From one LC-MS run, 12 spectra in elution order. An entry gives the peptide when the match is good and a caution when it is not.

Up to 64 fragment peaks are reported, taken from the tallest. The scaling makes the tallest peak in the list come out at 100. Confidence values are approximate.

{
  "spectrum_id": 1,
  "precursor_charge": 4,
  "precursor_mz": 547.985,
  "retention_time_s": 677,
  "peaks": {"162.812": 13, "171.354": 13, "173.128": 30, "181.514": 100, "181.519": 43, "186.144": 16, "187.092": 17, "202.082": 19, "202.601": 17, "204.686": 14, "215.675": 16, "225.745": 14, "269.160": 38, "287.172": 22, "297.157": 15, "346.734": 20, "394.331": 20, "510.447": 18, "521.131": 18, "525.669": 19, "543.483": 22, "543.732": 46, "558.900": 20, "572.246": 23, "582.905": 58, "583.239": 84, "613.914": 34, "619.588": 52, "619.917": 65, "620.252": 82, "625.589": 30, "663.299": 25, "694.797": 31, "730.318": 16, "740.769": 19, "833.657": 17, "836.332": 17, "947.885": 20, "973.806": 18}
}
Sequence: GGSLQGDDASSAHGEHM[Oxidation]SQSSK
ID confidence: 0.90
Calculated monoisotopic mass: 2187.9087 Da
Share of listed intensity explained: 31%
Taxon: Chlamydomonas reinhardtii
Order taken from the database: G1-S3, G6-D8, S10-A12, H13-K22
Peak labels: b3 = 202.082; b4-H2O = 297.157; p-H2O++++ = 543.483; p-NH3++++ = 543.732; y10++ = 572.246; y17+++ = 582.905; y17+++ iso1 = 583.239; y18+++ = 625.589; y13++ = 694.797; y14++ = 730.318; y16-H2O++ = 836.332

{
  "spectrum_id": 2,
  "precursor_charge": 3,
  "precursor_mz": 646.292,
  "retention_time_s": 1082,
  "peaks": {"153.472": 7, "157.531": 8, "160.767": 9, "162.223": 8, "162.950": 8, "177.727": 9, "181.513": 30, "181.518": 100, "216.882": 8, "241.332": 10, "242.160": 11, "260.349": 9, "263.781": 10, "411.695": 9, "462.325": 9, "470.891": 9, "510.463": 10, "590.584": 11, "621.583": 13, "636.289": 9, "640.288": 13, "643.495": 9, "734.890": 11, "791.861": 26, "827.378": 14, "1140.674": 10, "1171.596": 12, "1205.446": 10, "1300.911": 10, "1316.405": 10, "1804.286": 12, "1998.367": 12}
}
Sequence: not identified

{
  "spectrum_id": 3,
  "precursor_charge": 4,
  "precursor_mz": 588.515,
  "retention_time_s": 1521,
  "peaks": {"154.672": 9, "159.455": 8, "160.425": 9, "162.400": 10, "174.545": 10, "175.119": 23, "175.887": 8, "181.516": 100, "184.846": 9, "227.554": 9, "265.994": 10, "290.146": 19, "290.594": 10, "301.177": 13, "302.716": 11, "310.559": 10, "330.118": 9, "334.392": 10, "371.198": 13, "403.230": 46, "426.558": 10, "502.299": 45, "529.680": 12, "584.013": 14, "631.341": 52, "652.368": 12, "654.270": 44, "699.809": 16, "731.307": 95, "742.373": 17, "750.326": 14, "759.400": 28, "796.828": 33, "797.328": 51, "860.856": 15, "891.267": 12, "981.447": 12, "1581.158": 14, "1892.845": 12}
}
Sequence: YATTHREGDM[Oxidation]EPGMQEVLDR
ID confidence: 0.90
Calculated monoisotopic mass: 2350.0318 Da
Share of listed intensity explained: 58%
Taxon: Chlamydomonas reinhardtii
Order taken from the database: Y1-E11, P12-G13
Peak labels: y1 = 175.119; y2 = 290.146; y6-H2O++ = 371.198; y3 = 403.230; y4 = 502.299; p-H2O++++ = 584.013; y5 = 631.341; b11++ = 654.270; b13++ = 731.307; y6-NH3 = 742.373; y6 = 759.400; b14++ = 796.828; b14++ iso1 = 797.328; b15++ = 860.856

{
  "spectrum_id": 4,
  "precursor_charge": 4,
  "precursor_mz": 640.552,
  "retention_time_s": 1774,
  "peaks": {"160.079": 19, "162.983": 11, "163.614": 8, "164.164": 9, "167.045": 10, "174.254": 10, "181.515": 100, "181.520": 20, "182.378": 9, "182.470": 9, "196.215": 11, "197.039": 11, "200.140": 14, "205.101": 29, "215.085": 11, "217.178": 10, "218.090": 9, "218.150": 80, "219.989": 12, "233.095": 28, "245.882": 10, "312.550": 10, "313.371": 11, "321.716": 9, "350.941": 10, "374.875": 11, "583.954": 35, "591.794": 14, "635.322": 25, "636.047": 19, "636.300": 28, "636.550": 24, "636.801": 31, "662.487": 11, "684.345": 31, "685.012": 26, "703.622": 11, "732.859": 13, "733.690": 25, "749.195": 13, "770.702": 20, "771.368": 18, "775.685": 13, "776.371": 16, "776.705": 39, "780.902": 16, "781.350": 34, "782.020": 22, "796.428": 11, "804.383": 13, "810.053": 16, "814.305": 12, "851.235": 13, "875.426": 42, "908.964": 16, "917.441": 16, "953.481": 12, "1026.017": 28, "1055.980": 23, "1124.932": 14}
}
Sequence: MTEM[Oxidation]FSQQNEKVEFERPVDAK
ID confidence: 0.90
Calculated monoisotopic mass: 2558.1781 Da
Share of listed intensity explained: 42%
Taxon: Chlamydomonas reinhardtii
Order taken from the database: E3-M4, N9-D19, A20-K21
Peak labels: y2-H2O = 200.140; a2 = 205.101; b2-H2O = 215.085; y2 = 218.150; b2 = 233.095; y16+++ = 635.322; p-H2O++++ = 636.047; p-NH3++++ = 636.300; p-NH3++++ iso1 = 636.550; p-NH3++++ iso2 = 636.801; y17+++ = 684.345; y19+++ = 776.371; y19+++ iso1 = 776.705; y13++ = 780.902; b19+++ = 781.350; y7-H2O = 796.428; y20+++ = 810.053; y15++ = 908.964; y17++ = 1026.017

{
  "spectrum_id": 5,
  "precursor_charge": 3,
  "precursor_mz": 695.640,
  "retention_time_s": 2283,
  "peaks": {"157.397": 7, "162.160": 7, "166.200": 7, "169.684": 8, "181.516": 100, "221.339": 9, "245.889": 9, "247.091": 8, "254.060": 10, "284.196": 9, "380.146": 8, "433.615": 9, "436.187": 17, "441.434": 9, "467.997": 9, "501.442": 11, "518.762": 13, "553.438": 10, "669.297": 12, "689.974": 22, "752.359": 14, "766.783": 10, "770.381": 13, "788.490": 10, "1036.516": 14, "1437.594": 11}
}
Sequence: QERLENM[Oxidation]QSM[Oxidation]LEQC[Carbamidomethyl]EK
ID confidence: 0.60
Peak labels: y3 = 436.187; p-NH3+++ = 689.974; b6-H2O = 752.359; b6 = 770.381

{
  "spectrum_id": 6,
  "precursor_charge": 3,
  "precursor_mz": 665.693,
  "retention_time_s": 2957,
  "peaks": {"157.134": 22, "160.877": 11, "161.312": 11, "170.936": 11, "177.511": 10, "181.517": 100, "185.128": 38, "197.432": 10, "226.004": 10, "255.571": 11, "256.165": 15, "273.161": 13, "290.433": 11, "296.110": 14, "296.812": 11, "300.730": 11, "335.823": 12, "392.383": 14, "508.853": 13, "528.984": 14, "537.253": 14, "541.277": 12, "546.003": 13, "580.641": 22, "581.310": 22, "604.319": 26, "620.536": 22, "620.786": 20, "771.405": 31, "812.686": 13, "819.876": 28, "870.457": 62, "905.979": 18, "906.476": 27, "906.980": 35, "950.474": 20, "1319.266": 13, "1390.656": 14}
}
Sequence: ALAPTAELAPGRLDAGAWSK
ID confidence: 0.60
Peak labels: a2 = 157.134; b2 = 185.128; b3 = 256.165; y17+++ = 580.641; y18+++ = 604.319; y15++ = 771.405; y17++ = 870.457; y18++ = 905.979; y18++ iso1 = 906.476; y18++ iso2 = 906.980

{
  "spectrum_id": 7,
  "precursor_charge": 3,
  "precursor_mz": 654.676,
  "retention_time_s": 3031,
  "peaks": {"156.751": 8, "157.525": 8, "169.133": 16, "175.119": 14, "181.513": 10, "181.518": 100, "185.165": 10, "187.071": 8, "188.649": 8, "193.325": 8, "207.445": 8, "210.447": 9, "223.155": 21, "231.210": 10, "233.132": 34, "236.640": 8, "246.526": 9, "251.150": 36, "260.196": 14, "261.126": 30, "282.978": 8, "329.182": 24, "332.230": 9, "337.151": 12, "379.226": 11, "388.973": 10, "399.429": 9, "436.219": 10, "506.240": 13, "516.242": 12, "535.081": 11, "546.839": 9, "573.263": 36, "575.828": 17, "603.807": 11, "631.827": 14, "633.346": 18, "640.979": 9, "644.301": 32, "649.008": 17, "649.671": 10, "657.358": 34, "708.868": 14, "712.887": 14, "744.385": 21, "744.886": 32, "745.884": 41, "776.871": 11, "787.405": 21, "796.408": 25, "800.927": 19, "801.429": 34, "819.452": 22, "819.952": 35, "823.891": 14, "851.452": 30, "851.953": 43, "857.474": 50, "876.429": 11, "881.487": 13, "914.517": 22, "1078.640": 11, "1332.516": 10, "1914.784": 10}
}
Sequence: M[Oxidation]LTLASNERIPLTPSM[Oxidation]R
ID confidence: 0.90
Calculated monoisotopic mass: 1961.0074 Da
Share of listed intensity explained: 31%
Order taken from the database: M1-L2, S6-T13, P14-M16
Peak labels: y1 = 175.119; a2 = 233.132; b2 = 261.126; y4 = 506.240; p-CH4SO+++ = 633.346; p-NH3+++ = 649.008; y12++ = 708.868; y13++ = 744.385; y13++ iso1 = 744.886; y14++ = 800.927; y14++ iso1 = 801.429; y15-CH4SO++ = 819.452; y15-CH4SO++ iso1 = 819.952; y15++ = 851.452; y15++ iso1 = 851.953

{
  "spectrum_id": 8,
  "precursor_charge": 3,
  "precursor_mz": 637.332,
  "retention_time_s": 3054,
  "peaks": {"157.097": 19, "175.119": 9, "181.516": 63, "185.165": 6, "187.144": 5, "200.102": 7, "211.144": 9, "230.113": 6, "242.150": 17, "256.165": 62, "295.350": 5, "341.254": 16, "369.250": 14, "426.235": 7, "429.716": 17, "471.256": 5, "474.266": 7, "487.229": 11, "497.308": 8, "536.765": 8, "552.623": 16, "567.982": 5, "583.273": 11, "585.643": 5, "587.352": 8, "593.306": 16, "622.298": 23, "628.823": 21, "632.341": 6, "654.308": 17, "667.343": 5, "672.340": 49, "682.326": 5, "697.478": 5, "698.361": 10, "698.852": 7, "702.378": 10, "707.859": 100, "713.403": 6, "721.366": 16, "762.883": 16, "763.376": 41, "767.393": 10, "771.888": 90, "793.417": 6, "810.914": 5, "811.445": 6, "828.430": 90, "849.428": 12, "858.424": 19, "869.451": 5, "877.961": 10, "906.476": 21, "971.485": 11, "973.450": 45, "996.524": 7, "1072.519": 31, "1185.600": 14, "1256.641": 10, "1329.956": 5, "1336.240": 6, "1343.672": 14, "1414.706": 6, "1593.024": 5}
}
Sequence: VIHAYNLQGFIAGSYEK
ID confidence: 0.95
Calculated monoisotopic mass: 1908.9734 Da
Share of listed intensity explained: 15%
Order taken from the database: V1-N6, G13-K17
Peak labels: a2 = 185.165; y5 = 583.273; y6 = 654.308; b6 = 698.361; y7 = 767.393; y14-H2O++ = 771.888; b7 = 811.445; y9 = 971.485; b9 = 996.524
Another precursor seems to contribute: VGVLQASALVDHVC[Carbamidomethyl]SVTR (3+), giving b2 = 157.097; y1 = 175.119; b3 = 256.165; b4 = 369.250; b5 = 497.308; y5 = 622.298; y6 = 721.366; y7 = 858.424; y8 = 973.450; y9 = 1072.519; y10 = 1185.600; y11 = 1256.641; y12 = 1343.672; y13 = 1414.706

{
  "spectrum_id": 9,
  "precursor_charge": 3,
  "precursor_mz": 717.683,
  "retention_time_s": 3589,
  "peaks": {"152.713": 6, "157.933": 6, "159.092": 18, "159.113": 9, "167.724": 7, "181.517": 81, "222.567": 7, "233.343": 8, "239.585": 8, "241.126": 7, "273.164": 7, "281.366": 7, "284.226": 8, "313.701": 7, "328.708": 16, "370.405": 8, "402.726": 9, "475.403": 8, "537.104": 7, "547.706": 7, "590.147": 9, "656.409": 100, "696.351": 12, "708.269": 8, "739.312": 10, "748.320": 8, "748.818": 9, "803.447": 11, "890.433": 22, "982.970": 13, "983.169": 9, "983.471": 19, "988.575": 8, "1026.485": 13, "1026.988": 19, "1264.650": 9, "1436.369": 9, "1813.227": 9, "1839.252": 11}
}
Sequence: VSWGSYHAITDMM[Oxidation]PSLALR
ID confidence: 0.55
Also possible: VSWGSYHAITDM[Oxidation]MPSLALR 0.05
Same sequence; the site is what is uncertain.
Peak labels, assuming the first: imm W = 159.092; a2 = 159.113; y6++ = 328.708; y6 = 656.409; p-CH4SO+++ = 696.351; b13-H2O++ = 739.312; b13++ = 748.320; b13++ iso1 = 748.818; y7 = 803.447; y17++ = 982.970; b9-H2O = 983.471; y18++ = 1026.485; y18++ iso1 = 1026.988

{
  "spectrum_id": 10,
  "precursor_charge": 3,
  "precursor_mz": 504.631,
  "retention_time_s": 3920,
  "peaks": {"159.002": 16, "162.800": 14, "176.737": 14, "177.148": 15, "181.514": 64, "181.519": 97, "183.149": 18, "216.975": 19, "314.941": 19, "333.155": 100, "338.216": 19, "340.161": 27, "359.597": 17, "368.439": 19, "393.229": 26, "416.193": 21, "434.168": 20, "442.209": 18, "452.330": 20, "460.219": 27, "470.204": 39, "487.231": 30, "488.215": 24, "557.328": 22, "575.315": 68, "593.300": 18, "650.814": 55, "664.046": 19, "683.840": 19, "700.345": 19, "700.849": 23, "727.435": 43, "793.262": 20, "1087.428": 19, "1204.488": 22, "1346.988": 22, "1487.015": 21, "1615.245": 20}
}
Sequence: KLDSILGPLSEALR
ID confidence: 0.60
Peak labels: y7++ = 393.229; b5 = 557.328; y5 = 575.315; b7 = 727.435

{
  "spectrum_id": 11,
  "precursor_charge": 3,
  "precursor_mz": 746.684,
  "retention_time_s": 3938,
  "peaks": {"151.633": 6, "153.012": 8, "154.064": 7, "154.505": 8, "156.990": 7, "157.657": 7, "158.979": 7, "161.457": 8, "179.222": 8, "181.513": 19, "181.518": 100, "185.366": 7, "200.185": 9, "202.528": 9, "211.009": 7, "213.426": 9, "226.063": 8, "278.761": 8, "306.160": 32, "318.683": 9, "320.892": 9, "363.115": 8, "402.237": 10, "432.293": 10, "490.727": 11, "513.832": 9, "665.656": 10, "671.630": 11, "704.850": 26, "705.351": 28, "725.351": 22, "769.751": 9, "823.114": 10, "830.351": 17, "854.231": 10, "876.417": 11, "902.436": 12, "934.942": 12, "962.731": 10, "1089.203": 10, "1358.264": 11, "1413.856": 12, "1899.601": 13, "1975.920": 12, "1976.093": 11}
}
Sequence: AGDKDIDDIRTLM[Oxidation]EEVDMR
ID confidence: 0.60
Peak labels: y2 = 306.160; y16+++ = 665.656; y11++ = 704.850; y11++ iso1 = 705.351; p-CH4SO+++ = 725.351; b8 = 830.351; y14++ = 876.417

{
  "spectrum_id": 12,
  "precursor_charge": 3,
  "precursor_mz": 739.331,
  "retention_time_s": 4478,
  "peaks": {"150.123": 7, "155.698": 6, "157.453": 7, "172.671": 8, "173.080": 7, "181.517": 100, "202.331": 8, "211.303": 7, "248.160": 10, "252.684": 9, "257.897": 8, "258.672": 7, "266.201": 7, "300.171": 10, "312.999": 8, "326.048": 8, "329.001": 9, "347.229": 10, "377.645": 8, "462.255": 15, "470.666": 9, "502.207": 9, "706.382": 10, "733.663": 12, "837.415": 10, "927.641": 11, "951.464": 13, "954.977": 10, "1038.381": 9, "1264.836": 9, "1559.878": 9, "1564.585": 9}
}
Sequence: IWC[Carbamidomethyl]FAPDTNGANM[Oxidation]M[Oxidation]IDVTK
ID confidence: 0.60
Peak labels: y2 = 248.160; b2 = 300.171; y3 = 347.229; y4 = 462.255; p-NH3+++ = 733.663

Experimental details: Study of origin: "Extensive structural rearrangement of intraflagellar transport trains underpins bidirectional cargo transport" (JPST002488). Sample: Chlamydomonas reinhardtii. Protease used: trypsin. The instrument was Orbitrap Eclipse.